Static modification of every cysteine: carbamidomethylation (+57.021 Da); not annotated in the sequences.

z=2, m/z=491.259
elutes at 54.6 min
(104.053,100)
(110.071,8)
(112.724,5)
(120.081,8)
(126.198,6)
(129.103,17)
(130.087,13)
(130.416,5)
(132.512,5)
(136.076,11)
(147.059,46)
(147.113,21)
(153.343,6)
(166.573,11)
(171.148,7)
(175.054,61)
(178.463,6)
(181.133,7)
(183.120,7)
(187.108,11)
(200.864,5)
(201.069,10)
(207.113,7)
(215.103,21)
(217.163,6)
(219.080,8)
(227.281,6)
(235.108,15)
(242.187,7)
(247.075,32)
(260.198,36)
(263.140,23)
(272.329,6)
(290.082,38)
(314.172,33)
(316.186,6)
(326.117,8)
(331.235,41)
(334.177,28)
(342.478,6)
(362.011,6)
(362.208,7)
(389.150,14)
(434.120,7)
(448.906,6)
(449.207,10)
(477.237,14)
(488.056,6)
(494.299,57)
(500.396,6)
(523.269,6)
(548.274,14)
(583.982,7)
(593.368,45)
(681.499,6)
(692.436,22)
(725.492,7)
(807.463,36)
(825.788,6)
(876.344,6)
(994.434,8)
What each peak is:
m/z 147.113: y1+
m/z 260.198: y2+
m/z 331.235: y3+
m/z 494.299: y4+
m/z 593.368: y5+
m/z 692.436: y6+
m/z 807.463: y7+
m/z 175.054: b1+
m/z 290.082: b2+
m/z 389.150: b3+
m/z 129.103: y1-H2O+
m/z 130.087: y1-NH3+
m/z 242.187: y2-H2O+
m/z 147.059: a1+
m/z 187.108: internal DV-CO
m/z 207.113: internal YA-CO
m/z 215.103: internal DV
m/z 235.108: internal YA
m/z 263.140: internal VY
m/z 314.172: internal DVV
m/z 334.177: internal VYA
m/z 362.208: internal VVY
m/z 477.237: internal DVVY
m/z 104.053: imm. M
m/z 136.076: imm. Y
Top hit: [Carbamyl]-MDVVYALK
Est. probability: 99%
Mods: carbamylation on the N-terminus; Calculated mass: 980.5001 Da; Explained intensity: 73%; Cleavages seen: 7 of 7; Organism: Homo sapiens

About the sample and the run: Source species: Homo sapiens. Recorded for this sample: clinical group: histologically normal; time: adult; material: kidney; extract: basic reversed-phase peptide fractionation; method: basic reversed-phase fractionation, LTQ Orbitrap Velos; fraction: 22. Fragmentation: HCD.